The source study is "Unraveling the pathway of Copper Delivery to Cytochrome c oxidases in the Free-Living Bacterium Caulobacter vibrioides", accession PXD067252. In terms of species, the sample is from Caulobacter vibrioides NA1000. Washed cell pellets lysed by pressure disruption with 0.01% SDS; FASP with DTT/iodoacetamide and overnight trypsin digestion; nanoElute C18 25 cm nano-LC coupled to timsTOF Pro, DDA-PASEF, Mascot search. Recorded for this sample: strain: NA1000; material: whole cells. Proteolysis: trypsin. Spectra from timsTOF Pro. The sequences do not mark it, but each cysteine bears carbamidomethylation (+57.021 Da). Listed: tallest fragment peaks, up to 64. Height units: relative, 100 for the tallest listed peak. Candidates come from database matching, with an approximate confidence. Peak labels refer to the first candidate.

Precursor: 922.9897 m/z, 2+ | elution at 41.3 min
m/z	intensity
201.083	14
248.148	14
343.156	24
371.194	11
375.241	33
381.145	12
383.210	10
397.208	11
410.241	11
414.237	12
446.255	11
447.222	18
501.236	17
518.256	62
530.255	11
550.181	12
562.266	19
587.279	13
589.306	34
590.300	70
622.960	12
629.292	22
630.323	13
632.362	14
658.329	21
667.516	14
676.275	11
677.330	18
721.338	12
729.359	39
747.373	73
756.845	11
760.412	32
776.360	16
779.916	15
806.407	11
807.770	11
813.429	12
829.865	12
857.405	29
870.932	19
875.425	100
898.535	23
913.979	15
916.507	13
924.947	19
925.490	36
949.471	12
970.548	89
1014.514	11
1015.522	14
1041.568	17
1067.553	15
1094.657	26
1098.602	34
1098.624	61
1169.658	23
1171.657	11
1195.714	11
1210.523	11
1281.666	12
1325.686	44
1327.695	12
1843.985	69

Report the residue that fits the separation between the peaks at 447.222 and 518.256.
The interval measures 71.034 and matches alanine (A), residue mass 71.037.

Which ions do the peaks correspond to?
| m/z | ion |
|---|---|
| 375.241 | y3 |
| 632.362 | y5 |
| 760.412 | y7 |
| 970.548 | y9 |
| 1041.568 | y10 |
| 1098.602 | y11 |
| 1169.658 | y12 |
| 1327.695 | y14 |
| 447.222 | b4 |
| 518.256 | b5 |
| 589.306 | b6 |
| 747.373 | b8 |
| 875.425 | b10 |
| 658.329 | b7-H2O |
| 729.359 | b8-H2O |
| 857.405 | b10-H2O |
| 1067.553 | b12-H2O |
| 913.979 | parent-H2O^2 |
| 410.241 | internal PLGAA |

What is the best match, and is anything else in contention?
VFEAAASAGAPLGAAWSIR - 99%

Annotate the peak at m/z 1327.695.
Assignment for m/z 1327.695: y14, i.e. the last 14 residues (ASAGAPLGAAWSIR), charge 1+.

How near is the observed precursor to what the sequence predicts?
That is an error of +3.7 ppm, since the calculated m/z is 922.9863.

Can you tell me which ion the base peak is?
The peak at m/z 875.425 comes from b10, that is, the first 10 residues (VFEAAASAGA), charge 1+.

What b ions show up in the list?
b4, b5, b6, b8 and b10.